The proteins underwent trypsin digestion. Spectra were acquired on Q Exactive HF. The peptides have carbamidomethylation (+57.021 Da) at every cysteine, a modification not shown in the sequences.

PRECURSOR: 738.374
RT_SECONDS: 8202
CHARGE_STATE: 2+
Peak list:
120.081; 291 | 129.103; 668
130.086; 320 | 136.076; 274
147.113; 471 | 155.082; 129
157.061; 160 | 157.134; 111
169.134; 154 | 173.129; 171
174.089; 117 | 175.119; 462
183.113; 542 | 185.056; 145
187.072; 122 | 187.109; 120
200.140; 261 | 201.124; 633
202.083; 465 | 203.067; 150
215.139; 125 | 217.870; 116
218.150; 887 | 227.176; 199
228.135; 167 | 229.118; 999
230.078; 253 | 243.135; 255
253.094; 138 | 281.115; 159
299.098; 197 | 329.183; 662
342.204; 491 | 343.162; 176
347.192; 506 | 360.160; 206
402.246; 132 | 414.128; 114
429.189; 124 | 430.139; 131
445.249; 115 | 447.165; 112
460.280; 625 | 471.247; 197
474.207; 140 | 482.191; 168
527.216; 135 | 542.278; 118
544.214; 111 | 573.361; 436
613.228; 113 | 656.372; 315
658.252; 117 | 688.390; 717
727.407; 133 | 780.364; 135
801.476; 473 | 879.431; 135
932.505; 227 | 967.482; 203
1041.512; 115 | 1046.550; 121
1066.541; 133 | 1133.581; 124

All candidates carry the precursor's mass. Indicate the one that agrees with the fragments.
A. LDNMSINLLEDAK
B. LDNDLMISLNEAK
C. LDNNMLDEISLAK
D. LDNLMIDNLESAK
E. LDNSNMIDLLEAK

E, peptide LDNSNMIDLLEAK. Series b and y, matched ions: 7 for A, 6 for B, 5 for C, 5 for D and 12 for E.

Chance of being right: 99%
Annotated peaks:
ion	m/z
y1	147.113
y2	218.150
y3	347.192
y4	460.280
y5	573.361
y6	688.390
y7	801.476
y8	932.505
y9	1046.550
y10	1133.581
b2	229.118
b3	343.162
y1-H2O	129.103
y1-NH3	130.086
y2-H2O	200.140
y3-H2O	329.183
b5-NH3	527.216
b6-NH3	658.252
a2	201.124
int NS-CO	174.089
int NS	202.083
int LE-CO	215.139
int LL	227.176
int DN	230.078
int LE	243.135
int IDL	342.204
int MID	360.160
int NSNM	447.165
int DLLE	471.247